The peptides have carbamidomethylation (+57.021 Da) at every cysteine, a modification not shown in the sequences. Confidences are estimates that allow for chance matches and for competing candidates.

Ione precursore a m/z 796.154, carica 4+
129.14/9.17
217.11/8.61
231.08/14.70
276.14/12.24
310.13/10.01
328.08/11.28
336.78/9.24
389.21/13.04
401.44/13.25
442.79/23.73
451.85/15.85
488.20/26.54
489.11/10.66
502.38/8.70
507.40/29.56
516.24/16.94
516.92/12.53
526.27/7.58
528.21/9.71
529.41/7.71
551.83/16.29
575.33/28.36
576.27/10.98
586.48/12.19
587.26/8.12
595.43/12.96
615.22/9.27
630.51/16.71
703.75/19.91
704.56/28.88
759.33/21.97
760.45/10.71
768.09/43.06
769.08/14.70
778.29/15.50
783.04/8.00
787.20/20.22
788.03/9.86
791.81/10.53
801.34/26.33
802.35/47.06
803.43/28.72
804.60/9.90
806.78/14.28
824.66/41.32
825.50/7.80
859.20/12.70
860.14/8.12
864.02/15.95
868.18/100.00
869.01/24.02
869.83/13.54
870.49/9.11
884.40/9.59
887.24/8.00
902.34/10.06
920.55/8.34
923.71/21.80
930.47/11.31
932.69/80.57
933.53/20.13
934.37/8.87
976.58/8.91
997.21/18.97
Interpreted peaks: y7 = 802.35, y8 = 930.47, y11++ = 630.51, y15++ = 868.18, y16++ = 932.69, y17++ = 997.21, b2 = 276.14, b3 = 389.21, b4 = 488.20, b5 = 575.33, b6++ = 336.78, b7 = 801.34, b8 = 902.34, b8++ = 451.85, b9++ = 516.24, b10++ = 551.83, b11++ = 595.43, b8-H2O = 884.40, b14++ or y13++ = 768.09, y14++ or b15++ = 824.66, parent-H2O++++ = 791.81, b4 isotope = 489.11, b5 isotope = 576.27, y7 isotope = 803.43
Assignment: M(+15.99)KLVSPETEASEESLQFSLEKPTTAERK
Match confidence: secure, 99%
Runners-up: none close
PTMs: oxidation on M1
Calculated monoisotopic mass: 3180.5860 Da
Intensity explained: 53%
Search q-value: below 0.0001
Precursor neutral mass: 3180.587 Da

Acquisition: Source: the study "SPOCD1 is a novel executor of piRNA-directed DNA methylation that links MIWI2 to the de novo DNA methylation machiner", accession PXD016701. The sample is from Mus musculus. The sample: material: foetal testis; time: embryonic day 16.5; genotype: Spocd1 HA-tagged (Spocd1HA/+); treatment: benzonase; extract: anti-HA immunoprecipitation. The digestion used trypsin. How were the spectra acquired? On Orbitrap Fusion Lumos, using HCD. MS2 resolution: low (0.5 m/z tolerance).